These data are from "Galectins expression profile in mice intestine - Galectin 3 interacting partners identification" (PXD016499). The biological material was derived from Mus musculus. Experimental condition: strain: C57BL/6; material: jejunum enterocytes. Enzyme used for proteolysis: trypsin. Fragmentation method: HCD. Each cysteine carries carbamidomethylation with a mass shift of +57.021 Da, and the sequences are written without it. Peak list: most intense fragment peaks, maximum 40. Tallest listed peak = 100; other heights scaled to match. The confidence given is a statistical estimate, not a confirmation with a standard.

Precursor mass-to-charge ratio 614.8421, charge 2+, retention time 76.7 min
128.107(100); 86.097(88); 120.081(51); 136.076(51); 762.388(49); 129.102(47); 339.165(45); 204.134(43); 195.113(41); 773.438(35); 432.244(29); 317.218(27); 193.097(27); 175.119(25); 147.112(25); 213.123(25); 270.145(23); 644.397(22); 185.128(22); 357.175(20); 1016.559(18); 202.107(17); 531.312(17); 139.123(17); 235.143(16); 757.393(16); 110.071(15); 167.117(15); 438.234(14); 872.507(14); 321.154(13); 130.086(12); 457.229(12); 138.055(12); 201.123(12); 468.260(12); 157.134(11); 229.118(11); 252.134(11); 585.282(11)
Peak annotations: 147.112 = y1 +K | 204.134 = y2 +G | 317.218 = y3 +I | 432.244 = y4 +D | 531.312 = y5 +V | 644.397 = y6 +L | 773.438 = y7 +E | 872.507 = y8 +V | 1016.559 = y10 +GS | 213.123 = b2 +(+42.01)-LG | 270.145 = b3 +G | 357.175 = b4 +S | 585.282 = b6 +VE | 129.102 = y1-H2O | 130.086 = y1-NH3 | 195.113 = b2-H2O | 252.134 = b3-H2O | 339.165 = b4-H2O | 438.234 = b5-H2O | 128.107 = a1 | 185.128 = a2 | 201.123 = internal VE-CO | 229.118 = internal VE | 457.229 = internal ELVD | 86.097 = Imm-L/I
Call: (+42.01)-LGGSVELVDIGK
Reliability: 0.85
PTMs: acetylation on the N-terminus
Molecular formula: C54H93N13O19
Theoretical neutral mass: 1227.6711 Da
Error: -1.2 ppm
Matched intensity: 68%
Cleavages seen: 10 of 11
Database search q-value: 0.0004
Observed mass: 1227.670 Da
Residues the ladder does not order: L1-G2